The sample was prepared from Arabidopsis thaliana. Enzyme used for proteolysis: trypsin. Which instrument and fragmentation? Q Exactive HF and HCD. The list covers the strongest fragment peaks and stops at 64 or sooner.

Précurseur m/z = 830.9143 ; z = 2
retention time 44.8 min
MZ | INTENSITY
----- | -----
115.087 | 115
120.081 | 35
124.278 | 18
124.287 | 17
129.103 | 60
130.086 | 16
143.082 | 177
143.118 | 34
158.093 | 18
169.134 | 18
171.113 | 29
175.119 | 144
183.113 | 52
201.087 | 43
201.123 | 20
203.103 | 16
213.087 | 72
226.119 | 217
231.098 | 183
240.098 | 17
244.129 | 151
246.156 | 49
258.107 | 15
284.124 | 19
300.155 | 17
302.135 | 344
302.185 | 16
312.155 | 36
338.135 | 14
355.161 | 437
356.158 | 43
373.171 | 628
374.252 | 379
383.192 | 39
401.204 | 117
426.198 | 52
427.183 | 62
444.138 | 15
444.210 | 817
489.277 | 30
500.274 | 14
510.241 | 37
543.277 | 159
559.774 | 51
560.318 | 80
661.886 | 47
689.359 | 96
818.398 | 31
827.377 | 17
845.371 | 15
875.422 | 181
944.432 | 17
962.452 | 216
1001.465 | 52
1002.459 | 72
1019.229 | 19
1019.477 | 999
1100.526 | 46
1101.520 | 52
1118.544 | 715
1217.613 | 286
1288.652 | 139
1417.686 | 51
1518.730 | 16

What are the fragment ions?
mz,ion
1019.477,y10
444.210,b4
1118.544,y11
373.171,b3
355.161,b3-H2O
374.252,y3
302.135,int(TEA)
1217.613,y12
226.119,b2-H2O
962.452,y9
231.098,int(TE)
875.422,y8
143.082,b1
543.277,b5
244.129,b2
175.119,y1
1288.652,y13
401.204,int(TEAV)
115.087,a1
689.359,y6
560.318,y5
1002.459,y10-NH3
213.087,int(TE-H2O)
426.198,b4-H2O
1001.465,y10-H2O
1101.520,y11-H2O iso1
559.774,y11^2
1417.686,y14
246.156,y2
1100.526,y11-H2O
201.087,int(EA)
510.241,y10^2
143.118,int(AV-CO)
818.398,y7
489.277,y4
171.113,int(AV)
284.124,int(TEA-H2O)
158.093,y1-NH3
300.155,int(EAV)
203.103,int(TE-CO)
1518.730,y15

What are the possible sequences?
1) (carb)-VTEAVVGSGEEADKAR (90%)

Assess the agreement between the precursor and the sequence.
The error is +4.6 ppm relative to the theoretical m/z of 830.9105.